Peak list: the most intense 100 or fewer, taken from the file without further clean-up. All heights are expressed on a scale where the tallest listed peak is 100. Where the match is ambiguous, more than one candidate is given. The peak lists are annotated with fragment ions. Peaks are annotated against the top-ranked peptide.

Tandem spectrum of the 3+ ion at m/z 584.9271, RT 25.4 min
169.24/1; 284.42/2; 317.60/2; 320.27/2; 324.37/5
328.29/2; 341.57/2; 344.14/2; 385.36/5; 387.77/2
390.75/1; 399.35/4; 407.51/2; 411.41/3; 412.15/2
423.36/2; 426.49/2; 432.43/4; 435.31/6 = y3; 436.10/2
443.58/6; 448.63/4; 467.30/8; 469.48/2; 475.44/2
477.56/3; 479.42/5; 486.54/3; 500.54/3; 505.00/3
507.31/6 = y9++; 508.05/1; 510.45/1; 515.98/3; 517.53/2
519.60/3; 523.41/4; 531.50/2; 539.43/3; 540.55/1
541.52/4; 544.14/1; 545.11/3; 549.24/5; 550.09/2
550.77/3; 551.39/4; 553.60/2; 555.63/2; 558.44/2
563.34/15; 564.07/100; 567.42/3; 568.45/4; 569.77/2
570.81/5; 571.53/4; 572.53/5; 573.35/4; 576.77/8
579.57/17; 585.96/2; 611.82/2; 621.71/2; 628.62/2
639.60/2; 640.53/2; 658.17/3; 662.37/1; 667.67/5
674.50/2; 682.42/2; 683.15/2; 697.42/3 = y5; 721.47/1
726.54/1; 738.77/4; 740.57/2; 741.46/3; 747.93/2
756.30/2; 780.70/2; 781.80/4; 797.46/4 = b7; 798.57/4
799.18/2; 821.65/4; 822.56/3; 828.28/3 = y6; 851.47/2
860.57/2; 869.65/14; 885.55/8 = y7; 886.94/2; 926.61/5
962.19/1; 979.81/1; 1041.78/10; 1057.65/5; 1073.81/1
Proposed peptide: [Gln->pyro-Glu]-QLREETGAGMM[Oxidation]DC[Carbamidomethyl]KK - 0.80; [Gln->pyro-Glu]-QLREETGAGM[Oxidation]MDC[Carbamidomethyl]KK - 0.20
Precursor neutral mass: 1751.759 Da

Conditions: Taxon: Arabidopsis thaliana. Experimental condition: material: plasma membrane fraction, GFP-trap co-immunoprecipitate. Peptides were produced with trypsin as the protease. Instrument: LTQ Orbitrap Elite; fragmentation: CID. Low-resolution MS/MS; allow 0.5 m/z on fragment masses.